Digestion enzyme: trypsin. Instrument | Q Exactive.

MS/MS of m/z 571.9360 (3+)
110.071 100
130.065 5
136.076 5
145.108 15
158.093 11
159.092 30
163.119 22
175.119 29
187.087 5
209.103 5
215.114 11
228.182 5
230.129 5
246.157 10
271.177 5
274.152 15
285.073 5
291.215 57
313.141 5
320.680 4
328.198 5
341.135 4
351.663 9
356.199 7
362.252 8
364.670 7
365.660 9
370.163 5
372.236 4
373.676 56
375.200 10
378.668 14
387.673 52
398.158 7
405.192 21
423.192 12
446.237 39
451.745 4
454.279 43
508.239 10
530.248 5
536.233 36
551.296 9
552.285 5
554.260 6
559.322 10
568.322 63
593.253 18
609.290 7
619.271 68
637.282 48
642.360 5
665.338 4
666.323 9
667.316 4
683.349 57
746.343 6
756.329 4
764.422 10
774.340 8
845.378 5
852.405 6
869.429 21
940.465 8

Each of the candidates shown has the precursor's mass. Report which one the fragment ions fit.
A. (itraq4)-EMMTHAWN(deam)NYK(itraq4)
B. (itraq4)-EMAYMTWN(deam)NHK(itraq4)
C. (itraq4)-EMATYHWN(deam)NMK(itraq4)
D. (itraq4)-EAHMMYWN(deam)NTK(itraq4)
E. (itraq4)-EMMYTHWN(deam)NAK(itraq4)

A
The matched b and y ions number 14 for A, 3 for B, 3 for C, 2 for D and 5 for E.

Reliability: 0.95
Labelled peaks: y1 (291.215); y2 (454.279); y3 (568.322); y4 (683.349); y5 (869.429); y6 (940.465); b1 (274.152); b2 (405.192); b3 (536.233); b4 (637.282); b5 (774.340); b5²⁺ (387.673); b6 (845.378); b6²⁺ (423.192); y3-NH3 (551.296); y4-H2O (665.338); y4-NH3 (666.323); y5-NH3 (852.405); b4-H2O (619.271); b5-H2O (756.329); b5-H2O²⁺ (378.668); a1 (246.157); a3 (508.239); a4 (609.290); a5 (746.343); internal-HA (209.103); H immonium (110.071); Y immonium (136.076); W immonium (159.092); tag ion (145.108)